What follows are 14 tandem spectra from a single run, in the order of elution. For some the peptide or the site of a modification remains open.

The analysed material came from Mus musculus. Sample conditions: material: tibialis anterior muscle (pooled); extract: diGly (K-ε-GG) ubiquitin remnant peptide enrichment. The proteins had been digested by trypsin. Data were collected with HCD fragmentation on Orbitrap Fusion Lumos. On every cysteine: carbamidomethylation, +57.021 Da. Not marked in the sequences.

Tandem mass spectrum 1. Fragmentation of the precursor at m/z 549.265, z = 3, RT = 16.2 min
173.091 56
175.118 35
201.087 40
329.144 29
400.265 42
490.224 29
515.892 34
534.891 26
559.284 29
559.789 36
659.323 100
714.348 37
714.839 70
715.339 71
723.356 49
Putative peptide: AEQAEADK(gg)KAAEDR, 45% or AEQAEADKK(gg)AAEDR, 40%
The fragments leave the site open.
Peak annotations, taking the likeliest candidate: 175.118 -> y(1), 490.224 -> y(4), 559.284 -> y(9)^2, 659.323 -> y(11)^2, 723.356 -> y(12)^2, 201.087 -> b(2), 329.144 -> b(3), 714.348 -> y(12)-18^2, 714.839 -> y(12)-17^2, 173.091 -> a(2), 559.789 -> y(9)^2+i, 715.339 -> y(12)-17^2+i

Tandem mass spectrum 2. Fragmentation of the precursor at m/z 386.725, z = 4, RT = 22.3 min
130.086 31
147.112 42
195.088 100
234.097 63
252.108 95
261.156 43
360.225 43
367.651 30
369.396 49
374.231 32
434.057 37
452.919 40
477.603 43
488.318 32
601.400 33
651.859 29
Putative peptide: IKENSEK(gg)IKVNK, 70% or IK(gg)ENSEKIKVNK, 25%
The fragments leave the site open.
Peak annotations, taking the likeliest candidate: 147.112 -> y(1), 261.156 -> y(2), 360.225 -> y(3), 488.318 -> y(4), 601.400 -> y(5), 651.859 -> y(10)^2, 477.603 -> y(11)^3, 130.086 -> y(1)-17

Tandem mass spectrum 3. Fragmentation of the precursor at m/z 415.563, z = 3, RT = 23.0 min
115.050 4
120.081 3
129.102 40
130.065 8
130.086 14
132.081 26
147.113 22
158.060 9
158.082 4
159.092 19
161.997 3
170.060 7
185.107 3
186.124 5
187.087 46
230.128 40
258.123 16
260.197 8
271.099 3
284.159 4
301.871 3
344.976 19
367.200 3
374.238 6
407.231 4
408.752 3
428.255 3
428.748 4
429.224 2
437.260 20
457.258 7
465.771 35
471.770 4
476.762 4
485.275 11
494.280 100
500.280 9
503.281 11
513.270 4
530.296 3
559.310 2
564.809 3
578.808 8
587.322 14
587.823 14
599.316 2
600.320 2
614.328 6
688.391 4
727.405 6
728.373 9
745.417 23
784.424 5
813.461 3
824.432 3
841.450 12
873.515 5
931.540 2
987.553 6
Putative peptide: AWGGKK(gg)ENLK, 98%
Peak annotations: 147.113 -> y(1), 260.197 -> y(2), 374.238 -> y(3), 503.281 -> y(4), 745.417 -> y(5), 873.515 -> y(6), 437.260 -> y(6)^2, 465.771 -> y(7)^2, 987.553 -> y(8), 494.280 -> y(8)^2, 587.322 -> y(9)^2, 258.123 -> b(2), 129.102 -> y(1)-18, 130.086 -> y(1)-17, 485.275 -> y(4)-18, 727.405 -> y(5)-18, 428.255 -> y(6)-18^2, 428.748 -> y(6)-17^2, 457.258 -> y(7)-17^2, 578.808 -> y(9)-17^2, 230.128 -> a(2), 115.050 -> int GG, 186.124 -> int GK, 429.224 -> int WGGK, 500.280 -> int KK(gg)E, 599.316 -> int K(gg)ENL, 614.328 -> int KK(gg)EN, 159.092 -> W immonium, 587.823 -> y(9)^2+i

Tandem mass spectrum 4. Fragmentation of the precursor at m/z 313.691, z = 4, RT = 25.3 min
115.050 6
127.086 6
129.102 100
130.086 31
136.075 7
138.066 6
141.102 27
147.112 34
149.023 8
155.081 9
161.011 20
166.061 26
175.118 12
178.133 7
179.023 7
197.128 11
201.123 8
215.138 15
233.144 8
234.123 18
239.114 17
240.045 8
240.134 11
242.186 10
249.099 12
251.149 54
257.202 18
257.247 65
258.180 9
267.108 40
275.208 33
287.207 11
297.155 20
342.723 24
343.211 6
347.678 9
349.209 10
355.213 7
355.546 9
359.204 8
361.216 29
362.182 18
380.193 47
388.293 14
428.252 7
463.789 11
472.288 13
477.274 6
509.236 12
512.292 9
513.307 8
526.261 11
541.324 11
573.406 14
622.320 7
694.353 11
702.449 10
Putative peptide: IHELEK(gg)IKK, 99%
Peak annotations: 147.112 -> y(1), 275.208 -> y(2), 388.293 -> y(3), 251.149 -> b(2), 380.193 -> b(3), 622.320 -> b(5), 129.102 -> y(1)-18, 130.086 -> y(1)-17, 258.180 -> y(2)-17, 362.182 -> b(3)-18, 509.236 -> int HELE

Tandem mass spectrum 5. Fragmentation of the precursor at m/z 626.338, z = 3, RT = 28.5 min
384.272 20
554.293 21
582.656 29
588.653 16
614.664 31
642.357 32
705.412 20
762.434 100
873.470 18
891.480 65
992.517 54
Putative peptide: EGGKVTAK(gg)TEGGTTVTVK, 55%
Peak annotations: 705.412 -> y(7), 762.434 -> y(8), 891.480 -> y(9), 992.517 -> y(10), 873.470 -> y(9)-18, 554.293 -> b(6)-18

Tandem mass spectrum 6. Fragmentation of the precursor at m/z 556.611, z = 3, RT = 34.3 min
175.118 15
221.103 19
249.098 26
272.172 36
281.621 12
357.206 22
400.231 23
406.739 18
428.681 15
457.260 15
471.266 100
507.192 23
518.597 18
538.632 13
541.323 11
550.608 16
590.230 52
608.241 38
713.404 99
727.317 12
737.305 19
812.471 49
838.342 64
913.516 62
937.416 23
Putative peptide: (pyro)-QHGSNTFTVK(gg)AQPR, 99%
Peak annotations: 175.118 -> y(1), 272.172 -> y(2), 400.231 -> y(3), 471.266 -> y(4), 713.404 -> y(5), 357.206 -> y(5)^2, 812.471 -> y(6), 406.739 -> y(6)^2, 913.516 -> y(7), 457.260 -> y(7)^2, 249.098 -> b(2), 507.192 -> b(5), 608.241 -> b(6), 428.681 -> b(8)^2, 590.230 -> b(6)-18, 737.305 -> b(7)-18, 838.342 -> b(8)-18, 937.416 -> b(9)-18, 221.103 -> a(2), 550.608 -> precursor-18^3

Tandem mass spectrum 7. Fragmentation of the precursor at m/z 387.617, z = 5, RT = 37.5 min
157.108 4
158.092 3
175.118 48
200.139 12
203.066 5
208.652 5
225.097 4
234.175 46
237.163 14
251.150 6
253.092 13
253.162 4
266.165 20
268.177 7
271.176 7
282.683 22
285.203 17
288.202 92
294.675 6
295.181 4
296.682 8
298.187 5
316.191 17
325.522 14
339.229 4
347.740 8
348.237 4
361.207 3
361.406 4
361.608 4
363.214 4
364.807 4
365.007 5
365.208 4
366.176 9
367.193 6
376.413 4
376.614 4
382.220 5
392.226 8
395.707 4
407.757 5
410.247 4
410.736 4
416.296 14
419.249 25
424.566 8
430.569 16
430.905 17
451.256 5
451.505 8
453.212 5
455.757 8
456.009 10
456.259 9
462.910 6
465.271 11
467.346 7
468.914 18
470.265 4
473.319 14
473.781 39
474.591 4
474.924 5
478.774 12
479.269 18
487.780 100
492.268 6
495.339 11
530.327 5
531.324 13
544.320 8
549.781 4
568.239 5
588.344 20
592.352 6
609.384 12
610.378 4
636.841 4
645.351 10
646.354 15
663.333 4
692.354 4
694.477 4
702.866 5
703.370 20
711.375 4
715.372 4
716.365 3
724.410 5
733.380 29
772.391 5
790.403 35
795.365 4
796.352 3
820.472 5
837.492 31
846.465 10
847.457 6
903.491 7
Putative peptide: RK(gg)PLNIDHLSDDKLR, 99%
Peak annotations: 175.118 -> y(1), 288.202 -> y(2), 416.296 -> y(3), 208.652 -> y(3)^2, 531.324 -> y(4), 266.165 -> y(4)^2, 646.354 -> y(5), 733.380 -> y(6), 367.193 -> y(6)^2, 846.465 -> y(7), 492.268 -> y(8)^2, 549.781 -> y(9)^2, 663.333 -> y(11)^2, 609.384 -> b(4), 157.108 -> y(1)-18, 158.092 -> y(1)-17, 271.176 -> y(2)-17, 200.139 -> y(3)-17^2, 715.372 -> y(6)-18, 716.365 -> y(6)-17, 711.375 -> y(12)-17^2, 382.220 -> b(2)-17, 479.269 -> b(3)-17, 592.352 -> b(4)-17, 296.682 -> b(4)-17^2, 410.247 -> b(6)-17^2, 645.351 -> precursor^3, 366.176 -> int IDH

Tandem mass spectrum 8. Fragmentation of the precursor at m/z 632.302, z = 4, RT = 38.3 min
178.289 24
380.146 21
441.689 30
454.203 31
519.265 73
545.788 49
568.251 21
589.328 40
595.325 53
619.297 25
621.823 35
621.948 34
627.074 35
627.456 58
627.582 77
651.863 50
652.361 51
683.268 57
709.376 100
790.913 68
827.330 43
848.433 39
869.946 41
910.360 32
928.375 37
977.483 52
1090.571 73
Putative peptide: EADRNDSGTYDLVLENK(gg)CGKK, 45% or EADRNDSGTYDLVLENKCGK(gg)K, 45%
The fragments leave the site open.
Peak annotations, taking the likeliest candidate: 848.433 -> y(6), 977.483 -> y(7), 1090.571 -> y(8), 545.788 -> y(8)^2, 595.325 -> y(9)^2, 651.863 -> y(10)^2, 709.376 -> y(11)^2, 790.913 -> y(12)^2, 869.946 -> y(14)^2, 454.203 -> b(4)-18, 568.251 -> b(5)-18, 683.268 -> b(6)-18, 827.330 -> b(8)-18, 928.375 -> b(9)-18, 380.146 -> int TYD, 652.361 -> y(10)^2+i

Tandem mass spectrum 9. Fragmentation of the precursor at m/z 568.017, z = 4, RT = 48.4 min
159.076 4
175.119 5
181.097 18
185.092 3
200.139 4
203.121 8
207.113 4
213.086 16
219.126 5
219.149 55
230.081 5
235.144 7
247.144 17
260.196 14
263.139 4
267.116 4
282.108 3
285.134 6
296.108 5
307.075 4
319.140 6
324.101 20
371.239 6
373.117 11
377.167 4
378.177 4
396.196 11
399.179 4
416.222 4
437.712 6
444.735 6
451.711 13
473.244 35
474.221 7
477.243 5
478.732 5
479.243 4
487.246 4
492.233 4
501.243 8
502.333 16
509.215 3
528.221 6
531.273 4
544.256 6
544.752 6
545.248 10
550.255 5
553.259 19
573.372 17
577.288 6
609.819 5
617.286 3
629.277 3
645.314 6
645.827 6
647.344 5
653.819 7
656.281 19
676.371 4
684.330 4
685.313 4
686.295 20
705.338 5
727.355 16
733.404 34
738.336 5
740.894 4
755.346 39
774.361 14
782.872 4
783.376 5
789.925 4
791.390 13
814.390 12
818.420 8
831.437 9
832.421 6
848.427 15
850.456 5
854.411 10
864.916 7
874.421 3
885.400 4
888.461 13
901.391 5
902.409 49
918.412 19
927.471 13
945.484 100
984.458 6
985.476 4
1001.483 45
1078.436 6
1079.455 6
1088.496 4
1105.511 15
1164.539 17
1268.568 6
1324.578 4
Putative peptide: FVFHNEQVYCPDCAK(gg)KL, 95%
Peak annotations: 260.196 -> y(2), 502.333 -> y(3), 573.372 -> y(4), 733.404 -> y(5), 848.427 -> y(6), 945.484 -> y(7), 473.244 -> y(7)^2, 1105.511 -> y(8), 553.259 -> y(8)^2, 1268.568 -> y(9), 684.330 -> y(10)^2, 247.144 -> b(2), 531.273 -> b(4), 645.314 -> b(5), 774.361 -> b(6), 902.409 -> b(7), 451.711 -> b(7)^2, 1001.483 -> b(8), 501.243 -> b(8)^2, 1164.539 -> b(9), 1324.578 -> b(10), 927.471 -> y(7)-18, 1088.496 -> y(8)-17, 544.256 -> y(8)-18^2, 544.752 -> y(8)-17^2, 984.458 -> b(8)-17, 492.233 -> b(8)-18^2, 219.149 -> a(2), 874.421 -> a(7), 185.092 -> int PD-28, 213.086 -> int PD, 235.144 -> int VY-28, 263.139 -> int VY, 285.134 -> int FH, 296.108 -> int YC-28, 324.101 -> int YC, 371.239 -> int K(gg)K, 373.117 -> int CPD, 399.179 -> int FHN, 528.221 -> int FHNE, 686.295 -> int PDCAK(gg), 814.390 -> int PDCAK(gg)K

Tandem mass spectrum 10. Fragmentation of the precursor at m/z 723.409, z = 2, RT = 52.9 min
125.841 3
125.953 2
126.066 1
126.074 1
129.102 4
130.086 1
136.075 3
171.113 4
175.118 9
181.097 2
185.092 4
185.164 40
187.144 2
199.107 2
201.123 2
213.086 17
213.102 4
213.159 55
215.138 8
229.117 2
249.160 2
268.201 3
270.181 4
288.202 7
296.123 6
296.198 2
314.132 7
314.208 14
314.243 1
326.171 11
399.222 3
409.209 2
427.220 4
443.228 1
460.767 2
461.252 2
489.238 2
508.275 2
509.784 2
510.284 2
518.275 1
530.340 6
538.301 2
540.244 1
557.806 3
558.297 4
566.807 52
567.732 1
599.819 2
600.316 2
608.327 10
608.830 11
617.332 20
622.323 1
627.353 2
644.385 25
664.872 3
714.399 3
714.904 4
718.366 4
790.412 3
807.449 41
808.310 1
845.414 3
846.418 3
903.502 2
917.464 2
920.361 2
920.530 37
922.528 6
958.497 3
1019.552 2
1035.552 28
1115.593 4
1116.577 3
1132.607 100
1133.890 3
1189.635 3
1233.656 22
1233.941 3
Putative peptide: VLTPDLYNK(gg)LR, 99%
Peak annotations: 175.118 -> y(1), 288.202 -> y(2), 530.340 -> y(3), 644.385 -> y(4), 807.449 -> y(5), 920.530 -> y(6), 460.767 -> y(6)^2, 1035.552 -> y(7), 518.275 -> y(7)^2, 1132.607 -> y(8), 566.807 -> y(8)^2, 1233.656 -> y(9), 617.332 -> y(9)^2, 213.159 -> b(2), 314.208 -> b(3), 627.353 -> y(4)-17, 790.412 -> y(5)-17, 903.502 -> y(6)-17, 1115.593 -> y(8)-17, 557.806 -> y(8)-18^2, 558.297 -> y(8)-17^2, 608.327 -> y(9)-18^2, 664.872 -> y(10)-18^2, 296.198 -> b(3)-18, 508.275 -> b(5)-18, 185.164 -> a(2), 714.399 -> precursor-18^2, 171.113 -> int TP-28, 181.097 -> int TP-18, 185.092 -> int PD-28, 187.144 -> int LT-28, 199.107 -> int TP, 201.123 -> int DL-28, 213.086 -> int PD, 215.138 -> int LT, 229.117 -> int DL, 296.123 -> int TPD-18, 314.132 -> int TPD, 326.171 -> int PDL, 427.220 -> int LTPD, 845.414 -> int PDLYNK(gg), 136.075 -> Y immonium, 608.830 -> y(9)-18^2+i, 714.904 -> precursor-18^2+i

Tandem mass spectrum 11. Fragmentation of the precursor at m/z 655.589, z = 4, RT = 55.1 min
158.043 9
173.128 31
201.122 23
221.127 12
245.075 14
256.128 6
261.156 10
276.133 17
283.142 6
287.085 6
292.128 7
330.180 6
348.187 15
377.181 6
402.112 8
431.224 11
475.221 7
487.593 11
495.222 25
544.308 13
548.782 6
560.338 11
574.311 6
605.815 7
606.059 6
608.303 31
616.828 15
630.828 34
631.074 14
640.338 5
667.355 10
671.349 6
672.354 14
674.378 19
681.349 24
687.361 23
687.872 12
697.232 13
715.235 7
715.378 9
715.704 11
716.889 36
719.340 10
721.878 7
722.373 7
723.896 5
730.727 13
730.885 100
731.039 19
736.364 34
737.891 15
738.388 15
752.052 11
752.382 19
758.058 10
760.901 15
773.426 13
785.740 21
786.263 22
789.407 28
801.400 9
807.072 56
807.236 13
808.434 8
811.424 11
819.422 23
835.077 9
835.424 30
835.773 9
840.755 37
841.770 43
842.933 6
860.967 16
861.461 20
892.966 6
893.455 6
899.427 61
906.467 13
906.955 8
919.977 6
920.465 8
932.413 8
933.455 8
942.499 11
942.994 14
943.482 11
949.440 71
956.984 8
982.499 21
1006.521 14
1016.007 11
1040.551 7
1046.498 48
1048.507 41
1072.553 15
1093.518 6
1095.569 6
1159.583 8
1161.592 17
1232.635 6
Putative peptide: VTFQLKAERSYHIFYQIM(ox)SNK, 99%
Peak annotations: 261.156 -> y(2), 495.222 -> y(4), 608.303 -> y(5), 736.364 -> y(6), 899.427 -> y(7), 1046.498 -> y(8), 1159.583 -> y(9), 1016.007 -> y(16)^2, 1072.553 -> y(17)^2, 715.378 -> y(17)^3, 807.072 -> y(19)^3, 840.755 -> y(20)^3, 201.122 -> b(2), 348.187 -> b(3), 730.885 -> b(12)^2, 487.593 -> b(12)^3, 860.967 -> b(14)^2, 574.311 -> b(14)^3, 942.499 -> b(15)^2, 1006.521 -> b(16)^2, 671.349 -> b(16)^3, 758.058 -> b(18)^3, 431.224 -> y(4)-64, 544.308 -> y(5)-64, 719.340 -> y(6)-17, 835.424 -> y(7)-64, 982.499 -> y(8)-64, 1232.635 -> y(10)-64, 1040.551 -> y(17)-64^2, 330.180 -> b(3)-18, 721.878 -> b(12)-18^2, 722.373 -> b(12)-17^2, 173.128 -> a(2), 377.181 -> int TFQ, 942.994 -> b(15)^2+i

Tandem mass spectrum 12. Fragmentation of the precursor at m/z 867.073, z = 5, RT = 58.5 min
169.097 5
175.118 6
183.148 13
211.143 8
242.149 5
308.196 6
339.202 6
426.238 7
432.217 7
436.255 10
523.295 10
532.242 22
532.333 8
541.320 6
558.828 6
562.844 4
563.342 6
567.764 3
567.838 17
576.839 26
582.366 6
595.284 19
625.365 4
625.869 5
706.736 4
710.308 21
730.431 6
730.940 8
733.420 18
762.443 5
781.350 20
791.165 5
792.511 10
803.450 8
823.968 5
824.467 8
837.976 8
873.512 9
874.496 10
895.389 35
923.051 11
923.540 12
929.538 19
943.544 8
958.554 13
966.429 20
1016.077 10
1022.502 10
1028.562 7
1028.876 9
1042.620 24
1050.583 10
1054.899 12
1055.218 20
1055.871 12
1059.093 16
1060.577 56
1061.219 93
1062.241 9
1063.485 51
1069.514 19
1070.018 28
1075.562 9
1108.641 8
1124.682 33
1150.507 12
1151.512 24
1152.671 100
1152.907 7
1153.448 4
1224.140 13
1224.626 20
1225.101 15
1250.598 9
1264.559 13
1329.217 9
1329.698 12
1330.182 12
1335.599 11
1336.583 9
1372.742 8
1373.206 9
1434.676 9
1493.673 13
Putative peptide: SKRPIPISTTAPPIQSPLPVIPHQK(gg)VVANSPANADYQER, 99%
Peak annotations: 175.118 -> y(1), 432.217 -> y(3), 595.284 -> y(4), 710.308 -> y(5), 781.350 -> y(6), 895.389 -> y(7), 966.429 -> y(8), 1063.485 -> y(9), 532.242 -> y(9)^2, 1150.507 -> y(10), 1264.559 -> y(11), 1335.599 -> y(12), 1434.676 -> y(13), 1069.514 -> y(18)^2, 1224.140 -> y(21)^2, 1329.217 -> y(23)^2, 1060.577 -> y(28)^3, 1372.742 -> y(37)^3, 582.366 -> b(5), 792.511 -> b(7), 541.320 -> b(10)^2, 1152.671 -> b(11), 576.839 -> b(11)^2, 625.365 -> b(12)^2, 730.431 -> b(14)^2, 837.976 -> b(16)^2, 567.838 -> b(11)-18^2, 1124.682 -> a(11), 169.097 -> int AP, 183.148 -> int PI-28, 211.143 -> int PI, 242.149 -> int IQ, 308.196 -> int PIP, 339.202 -> int PIQ, 436.255 -> int PPIQ, 803.450 -> int PHQK(gg)VV, 625.869 -> b(12)^2+i, 1070.018 -> y(18)^2+i

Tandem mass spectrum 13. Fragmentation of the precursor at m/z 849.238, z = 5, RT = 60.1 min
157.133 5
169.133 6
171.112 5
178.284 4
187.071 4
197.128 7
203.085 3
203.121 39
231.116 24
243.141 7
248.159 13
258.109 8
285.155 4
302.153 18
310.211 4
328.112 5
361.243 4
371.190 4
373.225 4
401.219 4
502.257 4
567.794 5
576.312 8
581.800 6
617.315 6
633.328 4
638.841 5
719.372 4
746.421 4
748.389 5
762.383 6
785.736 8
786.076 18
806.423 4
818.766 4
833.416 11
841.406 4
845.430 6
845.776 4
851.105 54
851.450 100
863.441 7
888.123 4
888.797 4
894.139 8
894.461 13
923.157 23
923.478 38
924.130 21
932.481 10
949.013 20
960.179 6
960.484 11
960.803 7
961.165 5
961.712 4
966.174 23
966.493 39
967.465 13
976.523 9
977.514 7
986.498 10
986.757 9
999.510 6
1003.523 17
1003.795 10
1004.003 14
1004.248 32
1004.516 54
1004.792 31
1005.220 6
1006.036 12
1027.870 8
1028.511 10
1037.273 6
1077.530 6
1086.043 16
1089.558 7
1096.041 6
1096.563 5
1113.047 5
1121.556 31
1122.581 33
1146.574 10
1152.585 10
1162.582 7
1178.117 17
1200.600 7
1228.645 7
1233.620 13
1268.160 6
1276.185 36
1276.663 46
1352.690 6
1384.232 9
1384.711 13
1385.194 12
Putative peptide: VMAVNKYGIGEALESEPVIACNPYKRPGPPSTPEASAITK, 99%
Peak annotations: 248.159 -> y(2), 361.243 -> y(3), 1004.516 -> y(10), 1352.690 -> y(14), 949.013 -> y(18)^2, 1006.036 -> y(19)^2, 1086.043 -> y(20)^2, 1121.556 -> y(21)^2, 1178.117 -> y(22)^2, 785.736 -> y(22)^3, 818.766 -> y(23)^3, 1276.185 -> y(24)^2, 851.105 -> y(24)^3, 894.139 -> y(25)^3, 1384.232 -> y(26)^2, 923.157 -> y(26)^3, 966.174 -> y(27)^3, 1089.558 -> y(31)^3, 1200.600 -> y(34)^3, 231.116 -> b(2), 302.153 -> b(3), 401.219 -> b(4), 806.423 -> b(7), 863.441 -> b(8), 976.523 -> b(9), 1162.582 -> b(11), 581.800 -> b(11)^2, 1233.620 -> b(12), 617.315 -> b(12)^2, 986.498 -> y(10)-18, 1077.530 -> y(20)-17^2, 1113.047 -> y(21)-17^2, 845.430 -> b(8)-18, 203.121 -> a(2), 373.225 -> a(4), 169.133 -> int PV-28, 171.112 -> int AV, 187.071 -> int GE, 197.128 -> int PV, 203.085 -> int MA, 258.109 -> int GEA, 285.155 -> int AVN, 310.211 -> int PVI, 371.190 -> int IGEA, 786.076 -> y(22)^3+i

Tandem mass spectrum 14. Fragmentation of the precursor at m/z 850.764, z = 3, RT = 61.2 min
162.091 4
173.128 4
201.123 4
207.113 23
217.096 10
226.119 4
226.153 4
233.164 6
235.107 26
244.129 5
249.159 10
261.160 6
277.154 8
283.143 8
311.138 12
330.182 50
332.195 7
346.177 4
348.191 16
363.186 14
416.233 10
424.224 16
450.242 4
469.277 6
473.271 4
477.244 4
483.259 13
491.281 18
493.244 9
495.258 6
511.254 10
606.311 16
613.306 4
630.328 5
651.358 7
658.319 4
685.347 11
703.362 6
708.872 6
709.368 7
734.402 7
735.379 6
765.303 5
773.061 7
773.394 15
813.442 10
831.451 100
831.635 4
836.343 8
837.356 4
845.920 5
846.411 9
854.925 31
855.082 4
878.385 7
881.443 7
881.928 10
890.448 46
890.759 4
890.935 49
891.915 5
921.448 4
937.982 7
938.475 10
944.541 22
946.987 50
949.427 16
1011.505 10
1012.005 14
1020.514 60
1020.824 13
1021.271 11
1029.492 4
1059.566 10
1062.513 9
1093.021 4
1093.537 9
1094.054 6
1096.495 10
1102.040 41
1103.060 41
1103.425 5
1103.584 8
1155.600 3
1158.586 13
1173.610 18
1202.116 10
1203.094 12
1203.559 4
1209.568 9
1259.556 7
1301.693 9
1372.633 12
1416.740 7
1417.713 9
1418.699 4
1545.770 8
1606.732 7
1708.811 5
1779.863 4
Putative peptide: FSLYFLAYEDKNDIPKDKSEK, 99%
Peak annotations: 363.186 -> y(3), 491.281 -> y(4), 606.311 -> y(5), 734.402 -> y(6), 831.451 -> y(7), 416.233 -> y(7)^2, 944.541 -> y(8), 1059.566 -> y(9), 1173.610 -> y(10), 1301.693 -> y(11), 651.358 -> y(11)^2, 1416.740 -> y(12), 708.872 -> y(12)^2, 1545.770 -> y(13), 773.394 -> y(13)^2, 1708.811 -> y(14), 854.925 -> y(14)^2, 1779.863 -> y(15), 890.448 -> y(15)^2, 946.987 -> y(16)^2, 1020.514 -> y(17)^2, 1102.040 -> y(18)^2, 1158.586 -> y(19)^2, 1202.116 -> y(20)^2, 235.107 -> b(2), 348.191 -> b(3), 511.254 -> b(4), 658.319 -> b(5), 1606.732 -> b(13), 473.271 -> y(4)-18, 813.442 -> y(7)-18, 1155.600 -> y(10)-18, 845.920 -> y(14)-18^2, 846.411 -> y(14)-17^2, 881.443 -> y(15)-18^2, 881.928 -> y(15)-17^2, 937.982 -> y(16)-18^2, 938.475 -> y(16)-17^2, 1011.505 -> y(17)-18^2, 1012.005 -> y(17)-17^2, 1093.537 -> y(18)-17^2, 217.096 -> b(2)-18, 330.182 -> b(3)-18, 493.244 -> b(4)-18, 207.113 -> a(2), 483.259 -> a(4), 630.328 -> a(5), 173.128 -> int SL-28, 201.123 -> int SL, 226.153 -> int PK, 233.164 -> int FL-28, 244.129 -> int DK, 249.159 -> int LY-28, 261.160 -> int FL, 277.154 -> int LY, 283.143 -> int YF-28, 311.138 -> int YF, 332.195 -> int FLA, 424.224 -> int LYF, 469.277 -> int PKDK, 495.258 -> int YFLA, 685.347 -> int PKDKSE, 709.368 -> y(12)^2+i